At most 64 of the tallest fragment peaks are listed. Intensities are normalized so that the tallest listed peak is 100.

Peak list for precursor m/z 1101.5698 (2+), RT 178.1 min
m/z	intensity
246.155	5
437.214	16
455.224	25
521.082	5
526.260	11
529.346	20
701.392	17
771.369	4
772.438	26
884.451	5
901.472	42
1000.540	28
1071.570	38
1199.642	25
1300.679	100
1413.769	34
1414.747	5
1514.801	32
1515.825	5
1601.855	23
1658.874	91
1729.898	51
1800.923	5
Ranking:
#1 AGATTAAGSTITQAVEAGDLAVAR - 99%
Modifications: none | Molecular formula: C91H156N28O35 | Error: -1.7 ppm | Share of listed intensity explained: 95% | Bonds covered: 15 of 23 | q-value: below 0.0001 | Protein: Bifunctional protein GlmU (glmU, Q88BX6) | Position in protein: 414-437 | Taxon: Pseudomonas putida | Measured neutral mass: 2201.125 Da | Residues the ladder does not order: A1-T5, G18-D19, L20-V22, A23-R24
Peaks accounted for:
246.155	5	y2
437.214	16	none
455.224	25	b6-18
521.082	5	none
526.260	11	b7-18
529.346	20	y5
701.392	17	y7
771.369	4	b10-18
772.438	26	y8
884.451	5	b11-18
901.472	42	y9
1000.540	28	y10
1071.570	38	y11
1199.642	25	y12
1300.679	100	y13
1413.769	34	y14
1414.747	5	none
1514.801	32	y15
1515.825	5	none
1601.855	23	y16
1658.874	91	y17
1729.898	51	y18
1800.923	5	y19

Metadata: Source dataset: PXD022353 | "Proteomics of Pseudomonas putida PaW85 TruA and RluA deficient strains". The sample originates from Pseudomonas putida KT2440. Recorded for this sample: strain: PaW85 (KT2440 isogenic); material: whole cells; genotype: rluA deletion; medium: M9 glucose + casamino acids; time: mid-log phase. Digest: trypsin. Instrument: LTQ Orbitrap XL.